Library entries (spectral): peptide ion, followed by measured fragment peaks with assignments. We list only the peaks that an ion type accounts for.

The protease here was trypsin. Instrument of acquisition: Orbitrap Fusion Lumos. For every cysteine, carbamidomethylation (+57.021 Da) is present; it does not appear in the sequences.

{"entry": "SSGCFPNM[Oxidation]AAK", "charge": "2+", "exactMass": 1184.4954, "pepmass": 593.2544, "peak_list": [[120.08, 224, "imm(F)"], [129.10, 45, "y1-H2O"], [133.04, 160, "imm(C(cam))"], [147.08, 167, "a2"], [147.11, 88, "y1"], [157.06, 98, "b2-H2O"], [175.07, 146, "b2"], [214.08, 127, "b3-H2O"], [305.09, 52, "int. SGC"], [359.14, 39, "int. PNM[Oxidation]"], [364.13, 96, "a4"], [392.12, 88, "b4"], [397.70, 41, "y7++"], [430.18, 51, "int. PNM[Oxidation]A"], [436.22, 40, "y4"], [501.21, 41, "int. PNM[Oxidation]AA"], [550.26, 79, "y5"], [583.32, 438, "y6-CH4SO"], [647.32, 1000, "y6"], [730.39, 252, "y7-CH4SO"], [794.38, 425, "y7"], [890.42, 50, "y8-CH4SO"], [947.44, 150, "y9-CH4SO"], [954.41, 69, "y8"], [1011.43, 119, "y9"]]}
ID confidence: 0.99